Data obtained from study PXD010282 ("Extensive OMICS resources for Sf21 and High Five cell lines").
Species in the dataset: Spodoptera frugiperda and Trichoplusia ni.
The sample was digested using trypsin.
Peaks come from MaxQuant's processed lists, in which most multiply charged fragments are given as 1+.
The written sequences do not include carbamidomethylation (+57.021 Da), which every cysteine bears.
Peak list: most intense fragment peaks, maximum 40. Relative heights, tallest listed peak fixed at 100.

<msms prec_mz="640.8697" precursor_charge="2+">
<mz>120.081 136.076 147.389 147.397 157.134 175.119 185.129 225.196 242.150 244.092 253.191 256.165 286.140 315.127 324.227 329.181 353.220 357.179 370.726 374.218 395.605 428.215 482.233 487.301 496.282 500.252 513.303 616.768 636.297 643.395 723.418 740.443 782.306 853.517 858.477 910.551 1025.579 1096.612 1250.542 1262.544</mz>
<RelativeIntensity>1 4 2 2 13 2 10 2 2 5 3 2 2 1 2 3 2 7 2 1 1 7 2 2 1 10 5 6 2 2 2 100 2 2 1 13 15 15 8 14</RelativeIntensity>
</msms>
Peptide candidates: {"ALADGLPGVLAQR": 0.99}
Mods: none | Formula: C56H97N17O17 | Monoisotopic mass: 1279.7248 Da | Precursor mass error: +0.0 ppm | Intensity explained: 73% | Protein: Clavesin-2-like (LOC113492931, A0A7E5VDW9) | Residues: 105-117 | Organism: Trichoplusia ni
Peak labels: {"740.443": "y_7", "1096.612": "y_11", "1025.579": "y_10", "157.134": "a_2", "910.551": "y_9", "185.129": "b_2", "357.179": "internal LADG", "428.215": "b_5", "244.092": "internal ADG", "643.395": "y_6", "723.418": "y_7-17", "370.726": "y_7^2", "175.119": "y_1", "487.301": "y_4", "286.140": "internal DGL", "853.517": "y_8", "256.165": "b_3", "374.218": "y_3"}